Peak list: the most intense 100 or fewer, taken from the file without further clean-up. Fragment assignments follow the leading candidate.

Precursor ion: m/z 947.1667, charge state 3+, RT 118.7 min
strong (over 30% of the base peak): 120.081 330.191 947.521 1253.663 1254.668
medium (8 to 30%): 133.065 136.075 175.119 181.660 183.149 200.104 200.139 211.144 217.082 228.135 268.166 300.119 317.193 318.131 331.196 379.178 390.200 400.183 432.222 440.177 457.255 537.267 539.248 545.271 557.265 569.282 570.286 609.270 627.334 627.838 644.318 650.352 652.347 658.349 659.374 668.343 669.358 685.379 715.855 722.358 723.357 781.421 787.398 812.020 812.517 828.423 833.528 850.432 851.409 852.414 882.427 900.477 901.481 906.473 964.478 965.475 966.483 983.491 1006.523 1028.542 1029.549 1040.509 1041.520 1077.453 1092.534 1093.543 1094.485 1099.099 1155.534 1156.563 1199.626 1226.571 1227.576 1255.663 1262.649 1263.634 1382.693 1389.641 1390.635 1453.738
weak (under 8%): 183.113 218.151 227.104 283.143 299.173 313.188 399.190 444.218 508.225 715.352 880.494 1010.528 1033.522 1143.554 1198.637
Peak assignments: 175.119 (y(1)+), 317.193 (y(3)+), 432.222 (y(4)+), 569.282 (y(5)+), 668.343 (y(6)+), 781.421 (y(7)+), 880.494 (y(8)+), 1253.663 (y(11)+), 627.334 (y(11)++), 1382.693 (y(12)+), 1453.738 (y(13)+), 906.473 (y(17)++), 1006.523 (y(19)++), 217.082 (b(2)+), 318.131 (b(3)+), 644.318 (b(6)+), 715.352 (b(7)+), 1028.542 (b(10)+), 1010.528 (y(9)-NH3+), 300.119 (b(3)-H2O+), 399.190 (b(4)-H2O+), 299.173 (NLA internal), 120.081 (Imm-F), 570.286 (y(5)+ 13C), 627.838 (y(11)++ 13C), 1029.549 (b(10)+ 13C), 1254.668 (y(11)+ 13C), 1255.663 (y(11)+ 13C2)
Peptide candidates:
  TDTVNLALTVLSGTAEPEFVLVHDAAR, 0.99
Mods: none
Calculated mass: 2838.4763 Da
Precursor error: +0.7 ppm
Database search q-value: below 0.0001
Protein: 2-C-methyl-D-erythritol 4-phosphate cytidylyltransferase (ispD, P9WKG9)
Position in protein: 84-110
Precursor neutral mass: 2838.478 Da

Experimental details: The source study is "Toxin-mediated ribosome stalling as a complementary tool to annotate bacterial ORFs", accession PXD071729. This sample is of Mycobacterium tuberculosis H37Rv origin. The proteins had been digested by trypsin. Instrument of acquisition: Orbitrap Eclipse.